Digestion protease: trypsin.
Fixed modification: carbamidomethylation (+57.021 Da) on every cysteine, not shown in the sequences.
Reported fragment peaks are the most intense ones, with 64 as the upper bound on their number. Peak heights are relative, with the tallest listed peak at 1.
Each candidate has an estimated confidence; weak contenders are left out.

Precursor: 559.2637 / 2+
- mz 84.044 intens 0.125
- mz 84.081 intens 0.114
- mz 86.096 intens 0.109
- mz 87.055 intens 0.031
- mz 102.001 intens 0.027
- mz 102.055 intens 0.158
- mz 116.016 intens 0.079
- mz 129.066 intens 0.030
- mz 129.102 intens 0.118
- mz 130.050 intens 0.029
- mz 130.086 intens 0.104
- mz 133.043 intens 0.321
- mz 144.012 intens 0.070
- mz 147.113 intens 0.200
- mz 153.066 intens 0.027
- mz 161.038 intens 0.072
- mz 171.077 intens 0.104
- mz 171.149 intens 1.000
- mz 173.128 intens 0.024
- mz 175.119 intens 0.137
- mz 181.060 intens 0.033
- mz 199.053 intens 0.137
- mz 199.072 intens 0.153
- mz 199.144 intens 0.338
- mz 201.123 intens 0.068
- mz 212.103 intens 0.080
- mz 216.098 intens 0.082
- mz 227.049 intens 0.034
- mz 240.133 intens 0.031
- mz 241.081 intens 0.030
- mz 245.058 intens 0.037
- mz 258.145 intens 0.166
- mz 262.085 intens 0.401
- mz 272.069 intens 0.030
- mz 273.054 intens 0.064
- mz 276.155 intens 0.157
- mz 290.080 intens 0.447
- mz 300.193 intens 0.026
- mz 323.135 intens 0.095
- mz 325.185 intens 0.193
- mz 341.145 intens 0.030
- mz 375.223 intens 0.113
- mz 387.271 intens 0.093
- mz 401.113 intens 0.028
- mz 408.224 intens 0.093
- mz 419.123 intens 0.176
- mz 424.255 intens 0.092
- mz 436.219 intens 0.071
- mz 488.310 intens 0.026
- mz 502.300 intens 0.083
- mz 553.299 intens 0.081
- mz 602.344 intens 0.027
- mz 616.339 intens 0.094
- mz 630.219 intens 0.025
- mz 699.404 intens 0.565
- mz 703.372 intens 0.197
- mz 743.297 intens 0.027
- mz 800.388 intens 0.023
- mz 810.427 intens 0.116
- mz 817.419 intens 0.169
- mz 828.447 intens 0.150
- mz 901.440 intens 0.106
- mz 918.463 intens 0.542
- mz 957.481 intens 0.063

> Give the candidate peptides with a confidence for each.
1) CEEPNLVEK - 0.99

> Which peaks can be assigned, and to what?
84.044  Imm-E-H2O
84.081  Imm-K-NH3
86.096  Imm-L/I
87.055  Imm-N
102.055  Imm-E
129.102  y1-H2O
130.086  y1-NH3
133.043  a1
147.113  y1
258.145  y2-H2O
262.085  a2
272.069  b2-H2O
276.155  y2
290.080  b2
323.135  int(EPN-H2O)
325.185  int(PNL)
341.145  int(EPN)
375.223  y3
401.113  b3-H2O
419.123  b3
424.255  int(PNLV)
488.310  y4
553.299  int(PNLVE)
602.344  y5
630.219  b5
699.404  y6
743.297  b6
828.447  y7
957.481  y8

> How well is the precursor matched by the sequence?
The mass error is +0.6 ppm, as the calculated m/z is 559.2633.

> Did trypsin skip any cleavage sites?
None were missed.